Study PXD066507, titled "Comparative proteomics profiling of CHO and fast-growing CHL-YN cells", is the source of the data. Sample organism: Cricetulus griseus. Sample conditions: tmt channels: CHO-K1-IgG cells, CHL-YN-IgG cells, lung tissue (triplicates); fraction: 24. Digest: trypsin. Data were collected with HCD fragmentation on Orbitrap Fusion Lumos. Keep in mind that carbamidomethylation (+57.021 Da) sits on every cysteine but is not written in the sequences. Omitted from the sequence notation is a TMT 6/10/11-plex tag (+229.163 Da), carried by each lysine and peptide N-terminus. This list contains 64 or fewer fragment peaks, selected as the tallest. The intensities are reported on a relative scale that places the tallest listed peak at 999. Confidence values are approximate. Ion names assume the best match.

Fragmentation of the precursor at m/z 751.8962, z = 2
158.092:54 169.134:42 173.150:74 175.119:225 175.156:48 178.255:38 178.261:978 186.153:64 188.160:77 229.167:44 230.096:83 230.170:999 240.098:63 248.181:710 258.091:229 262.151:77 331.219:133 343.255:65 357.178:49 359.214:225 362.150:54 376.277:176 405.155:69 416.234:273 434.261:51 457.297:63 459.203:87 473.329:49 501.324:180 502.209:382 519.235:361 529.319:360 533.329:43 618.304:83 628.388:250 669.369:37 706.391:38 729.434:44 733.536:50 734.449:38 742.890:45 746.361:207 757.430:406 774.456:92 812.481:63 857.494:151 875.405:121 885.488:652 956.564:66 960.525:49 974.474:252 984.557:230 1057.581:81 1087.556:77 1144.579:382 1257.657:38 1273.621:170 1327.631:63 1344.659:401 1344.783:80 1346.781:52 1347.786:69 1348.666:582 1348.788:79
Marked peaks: 175.12 is y1, 262.15 is y2, 519.24 is y4, 618.30 is y5, 746.36 is y6, 875.41 is y7, 974.47 is y8, 1087.56 is y9, 1144.58 is y10, 359.21 is b1, 416.23 is b2, 529.32 is b3, 628.39 is b4, 757.43 is b5, 885.49 is b6, 984.56 is b7, 158.09 is y1-17, 405.16 is y3-17, 502.21 is y4-17, 331.22 is a1, 501.32 is a3, 729.43 is a5, 857.49 is a6, 956.56 is a7, 742.89 is p-18^2, 230.10 is PC-28 internal, 258.09 is PC internal, 357.18 is VEQ internal, 230.17 is intact tag
Best candidate: EGIVEQVPCSR (confidence 99%)
Modified residues: only the fixed ones
Elemental formula: C60[13C]4H108N17[15N]O21S
Monoisotopic mass: 1501.7762 Da
Error: +1.1 ppm
Matched intensity: 59%
Bonds covered: 9 of 10
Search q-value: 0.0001
Neutral mass: 1501.778 Da